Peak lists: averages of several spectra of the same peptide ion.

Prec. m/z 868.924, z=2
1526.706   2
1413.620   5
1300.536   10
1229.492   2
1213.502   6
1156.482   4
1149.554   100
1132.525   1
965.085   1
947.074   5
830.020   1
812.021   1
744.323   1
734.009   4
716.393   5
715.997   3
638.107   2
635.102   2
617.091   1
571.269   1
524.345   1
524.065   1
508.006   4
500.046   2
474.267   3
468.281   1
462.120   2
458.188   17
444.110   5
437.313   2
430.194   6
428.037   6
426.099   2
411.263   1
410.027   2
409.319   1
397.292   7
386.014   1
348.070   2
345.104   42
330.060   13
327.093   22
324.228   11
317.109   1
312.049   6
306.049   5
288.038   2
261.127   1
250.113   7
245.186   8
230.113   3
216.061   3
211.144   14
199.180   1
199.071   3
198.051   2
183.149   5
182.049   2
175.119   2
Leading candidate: PLIISGPAEDSSEMYK - fairly confident, 90%
Molecular formula: C76H121N17O27S; Calculated monoisotopic mass: 1735.8339 Da; Bonds covered: 6 of 15; From protein: Protein translocase subunit SecA (secA, P10408); Location: 222-237
Peak identities:
1526.706   2 "y14"
1413.620   5 "y13"
1300.536   10 "y12"
1229.492   2 "n/a"
1213.502   6 "y11"
1156.482   4 "y10"
1149.554   100 "n/a"
1132.525   1 "n/a"
965.085   1 "n/a"
947.074   5 "n/a"
830.020   1 "n/a"
812.021   1 "n/a"
744.323   1 "y6"
734.009   4 "n/a"
716.393   5 "n/a"
715.997   3 "n/a"
638.107   2 "n/a"
635.102   2 "n/a"
617.091   1 "n/a"
571.269   1 "n/a"
524.345   1 "b5"
524.065   1 "n/a"
508.006   4 "n/a"
500.046   2 "n/a"
474.267   3 "n/a"
468.281   1 "n/a"
462.120   2 "n/a"
458.188   17 "n/a"
444.110   5 "n/a"
437.313   2 "b4"
430.194   6 "n/a"
428.037   6 "n/a"
426.099   2 "n/a"
411.263   1 "n/a"
410.027   2 "n/a"
409.319   1 "a4"
397.292   7 "n/a"
386.014   1 "n/a"
348.070   2 "n/a"
345.104   42 "n/a"
330.060   13 "n/a"
327.093   22 "n/a"
324.228   11 "b3"
317.109   1 "n/a"
312.049   6 "n/a"
306.049   5 "n/a"
288.038   2 "n/a"
261.127   1 "n/a"
250.113   7 "n/a"
245.186   8 "n/a"
230.113   3 "n/a"
216.061   3 "n/a"
211.144   14 "b2"
199.180   1 "n/a"
199.071   3 "n/a"
198.051   2 "n/a"
183.149   5 "a2"
182.049   2 "n/a"
175.119   2 "n/a"

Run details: The sample derives from Escherichia coli. The data were collected using HCD fragmentation.